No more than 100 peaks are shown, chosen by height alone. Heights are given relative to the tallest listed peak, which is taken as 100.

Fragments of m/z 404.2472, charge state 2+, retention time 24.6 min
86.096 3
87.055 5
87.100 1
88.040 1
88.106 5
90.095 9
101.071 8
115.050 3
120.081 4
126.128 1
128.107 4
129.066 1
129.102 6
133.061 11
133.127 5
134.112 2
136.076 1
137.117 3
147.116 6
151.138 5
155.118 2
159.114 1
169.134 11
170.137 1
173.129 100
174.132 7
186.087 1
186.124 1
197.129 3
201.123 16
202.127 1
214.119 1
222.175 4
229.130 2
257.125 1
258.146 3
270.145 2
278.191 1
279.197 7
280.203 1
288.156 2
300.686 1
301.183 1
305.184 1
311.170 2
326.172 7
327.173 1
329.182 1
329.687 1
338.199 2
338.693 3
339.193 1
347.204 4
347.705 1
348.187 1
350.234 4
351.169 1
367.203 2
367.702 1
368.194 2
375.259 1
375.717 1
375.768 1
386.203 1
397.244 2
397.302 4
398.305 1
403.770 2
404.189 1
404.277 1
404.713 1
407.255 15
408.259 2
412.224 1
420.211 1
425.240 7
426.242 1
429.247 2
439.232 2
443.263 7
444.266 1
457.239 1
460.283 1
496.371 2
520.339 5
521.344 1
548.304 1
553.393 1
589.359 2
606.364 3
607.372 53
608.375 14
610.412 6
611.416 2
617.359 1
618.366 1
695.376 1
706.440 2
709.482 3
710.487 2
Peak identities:
mz,ion
151.138,y1
222.175,y2
279.197,y3
350.234,y4
407.255,y5
520.339,y6
607.372,y7
706.440,y8
201.123,b2
288.156,b3
133.127,y1-H2O
134.112,y1-NH3
589.359,y7-H2O
270.145,b3-H2O
173.129,a2
101.071,int. GA-CO
129.066,int. GA
186.087,int. GAG
257.125,int. GAGA
258.146,int. SLG
329.182,int. SLGA
86.096,immonium L/I
174.132,a2 iso1
202.127,b2 iso1
280.203,y3 iso1
408.259,y5 iso1
521.344,y6 iso1
608.375,y7 iso1
Sequence: TVSLGAGAK(+4)
Probability correct: 99%
Elemental formula: C34H58[2H]4N10O12
Theoretical neutral mass: 806.4800 Da
Precursor mass error: -0.2 ppm
Bond coverage: 8 of 8
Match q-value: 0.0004
Protein match: Nucleophosmin (NPM1, P06748)
Protein's organism: Homo sapiens
Observed mass: 806.480 Da
Order taken from the database: none

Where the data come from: Source organism: Homo sapiens. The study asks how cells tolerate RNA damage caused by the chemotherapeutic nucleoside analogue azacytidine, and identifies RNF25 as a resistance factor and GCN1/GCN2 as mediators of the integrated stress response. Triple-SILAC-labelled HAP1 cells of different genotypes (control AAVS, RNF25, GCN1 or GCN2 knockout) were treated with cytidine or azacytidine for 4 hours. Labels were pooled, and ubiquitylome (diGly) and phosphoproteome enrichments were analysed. Recorded for this sample: strain: HAP1; material: cells; dose: 5 µM; time: 4 hours; extract: diGly (ubiquitin remnant) peptide enrichment. Cleaved with trypsin. Instrument: Q Exactive Plus, HCD.